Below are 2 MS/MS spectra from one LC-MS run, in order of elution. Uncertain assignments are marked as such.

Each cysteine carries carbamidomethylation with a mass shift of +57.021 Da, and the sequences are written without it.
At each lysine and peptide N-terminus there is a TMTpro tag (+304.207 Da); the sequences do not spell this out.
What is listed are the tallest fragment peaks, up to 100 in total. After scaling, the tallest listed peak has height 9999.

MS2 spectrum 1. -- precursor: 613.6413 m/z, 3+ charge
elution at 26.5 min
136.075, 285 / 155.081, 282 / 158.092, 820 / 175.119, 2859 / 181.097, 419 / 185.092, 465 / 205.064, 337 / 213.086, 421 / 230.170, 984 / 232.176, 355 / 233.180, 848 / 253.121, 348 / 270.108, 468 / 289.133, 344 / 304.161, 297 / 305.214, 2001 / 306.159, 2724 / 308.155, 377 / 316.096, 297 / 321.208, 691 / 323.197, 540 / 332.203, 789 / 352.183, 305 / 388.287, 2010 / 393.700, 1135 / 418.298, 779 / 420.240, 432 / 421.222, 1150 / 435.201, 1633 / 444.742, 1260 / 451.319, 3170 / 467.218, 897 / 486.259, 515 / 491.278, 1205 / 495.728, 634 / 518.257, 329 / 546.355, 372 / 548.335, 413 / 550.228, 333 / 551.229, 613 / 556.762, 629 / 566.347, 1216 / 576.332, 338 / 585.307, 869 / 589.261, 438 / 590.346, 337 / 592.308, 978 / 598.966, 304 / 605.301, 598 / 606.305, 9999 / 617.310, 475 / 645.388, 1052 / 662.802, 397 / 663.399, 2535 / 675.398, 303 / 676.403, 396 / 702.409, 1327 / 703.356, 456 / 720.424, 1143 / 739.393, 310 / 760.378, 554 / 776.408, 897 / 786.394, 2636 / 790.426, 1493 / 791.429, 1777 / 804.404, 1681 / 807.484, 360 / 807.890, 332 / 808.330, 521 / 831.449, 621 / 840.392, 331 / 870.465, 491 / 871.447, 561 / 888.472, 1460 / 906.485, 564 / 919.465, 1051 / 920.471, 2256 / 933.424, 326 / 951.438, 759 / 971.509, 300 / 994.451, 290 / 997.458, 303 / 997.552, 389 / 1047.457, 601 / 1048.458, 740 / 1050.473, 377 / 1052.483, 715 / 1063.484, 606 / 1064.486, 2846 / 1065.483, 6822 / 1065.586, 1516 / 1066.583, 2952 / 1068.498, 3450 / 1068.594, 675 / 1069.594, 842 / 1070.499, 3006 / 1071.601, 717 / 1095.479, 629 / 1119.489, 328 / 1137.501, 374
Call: ADDPTM(ox)GE(-h2o)GPDK
Confidence: 65%
Runners-up: ADDPT(-h2o)M(ox)GEGPDK 5%
The site of the modification is ambiguous.
Fragment assignments for the first candidate: b3 = 606.31, y1 = 451.32, b5-H2O = 786.39, y3 = 663.40, tag ion = 305.21, b5 = 804.40, y6 = 888.47, y4-H2O = 702.41, y6++ = 444.74, y2 = 566.35, b2 = 491.28, y4 = 720.42, y3-H2O = 645.39, precursor-CH4SO+++ = 592.31, a5 = 776.41, y9-CH4SO++ = 585.31, y3++ = 332.20, b6 = 951.44, y5 = 831.45, y6-NH3 = 871.45, y3-H2O++ = 323.20, y7-CH4SO++ = 486.26, y6-H2O = 870.47, y9++ = 617.31, GPD internal = 270.11, b4 = 703.36, y2-H2O = 548.34, y7++ = 518.26, b8 = 1119.49, b6-H2O = 933.42, y7-CH4SO = 971.51, M(ox)GE(-h2o) internal = 316.10

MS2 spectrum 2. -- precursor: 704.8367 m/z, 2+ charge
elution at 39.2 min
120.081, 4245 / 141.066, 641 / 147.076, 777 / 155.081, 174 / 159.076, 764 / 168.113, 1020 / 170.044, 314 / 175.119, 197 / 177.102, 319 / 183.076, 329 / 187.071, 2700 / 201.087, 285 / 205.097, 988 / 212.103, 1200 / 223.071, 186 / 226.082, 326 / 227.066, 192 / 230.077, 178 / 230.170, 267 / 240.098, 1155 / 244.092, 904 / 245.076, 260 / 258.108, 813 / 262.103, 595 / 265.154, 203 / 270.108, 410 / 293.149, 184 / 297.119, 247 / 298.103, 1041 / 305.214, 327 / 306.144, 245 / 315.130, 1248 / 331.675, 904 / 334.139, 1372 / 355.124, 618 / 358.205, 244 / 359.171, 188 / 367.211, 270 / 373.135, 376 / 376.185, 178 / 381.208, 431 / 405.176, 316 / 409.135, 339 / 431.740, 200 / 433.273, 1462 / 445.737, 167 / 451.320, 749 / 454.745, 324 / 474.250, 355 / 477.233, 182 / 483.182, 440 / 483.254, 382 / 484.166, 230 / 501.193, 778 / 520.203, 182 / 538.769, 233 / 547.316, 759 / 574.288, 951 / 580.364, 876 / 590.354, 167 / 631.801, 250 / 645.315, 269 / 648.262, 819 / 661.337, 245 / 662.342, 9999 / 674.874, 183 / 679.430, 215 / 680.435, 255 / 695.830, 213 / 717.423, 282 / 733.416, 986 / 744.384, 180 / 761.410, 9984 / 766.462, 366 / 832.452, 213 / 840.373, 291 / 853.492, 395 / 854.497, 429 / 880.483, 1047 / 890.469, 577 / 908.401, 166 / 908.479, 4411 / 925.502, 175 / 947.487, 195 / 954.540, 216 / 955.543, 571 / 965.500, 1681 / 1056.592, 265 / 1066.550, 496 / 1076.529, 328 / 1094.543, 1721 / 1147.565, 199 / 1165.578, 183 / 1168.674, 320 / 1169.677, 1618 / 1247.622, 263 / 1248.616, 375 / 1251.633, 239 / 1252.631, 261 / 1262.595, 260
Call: QNDVFGEAD(-h2o)Q
Confidence: 85%
Fragment assignments: b3 = 662.34, b4 = 761.41, b5 = 908.48, immonium F = 120.08, GE internal = 187.07, b7 = 1094.54, b6 = 965.50, b1 = 433.27, FGE internal = 334.14, y3 = 315.13, GEA-H2O internal = 240.10, a5 = 880.48, y3-NH3 = 298.10, FG internal = 205.10, a4 = 733.42, y2 = 244.09, y6 = 648.26, GEA internal = 258.11, y5 = 501.19, y1 = 147.08, GE-CO internal = 159.08, b2 = 547.32, GEAD(-h2o) internal = 355.12, b5-H2O = 890.47, a7 = 1066.55, y5-H2O = 483.18, EA-H2O internal = 183.08, b7-H2O = 1076.53, tag ion = 305.21, y2-H2O = 226.08, FG-CO internal = 177.10, FGEA internal = 405.18, EA internal = 201.09, b3-NH3 = 645.32, b9 = 1262.60, y3-H2O = 297.12, y5-NH3 = 484.17, precursor-H2O++ = 695.83, b8-H2O = 1147.57, b6-H2O = 947.49, y2-NH3 = 227.07, b8 = 1165.58, b4-NH3 = 744.38, ND internal = 230.08

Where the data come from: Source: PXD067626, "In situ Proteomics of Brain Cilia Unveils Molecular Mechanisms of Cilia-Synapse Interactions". The analysed material came from Mus musculus. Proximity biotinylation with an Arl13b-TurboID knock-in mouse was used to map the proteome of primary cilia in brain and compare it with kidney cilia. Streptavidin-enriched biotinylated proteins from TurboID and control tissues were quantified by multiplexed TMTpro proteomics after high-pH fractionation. Conditions of this sample: extract: streptavidin-enriched biotinylated proteins; fraction: fraction 1. Protease for the digest: trypsin. The experiment used HCD for fragmentation.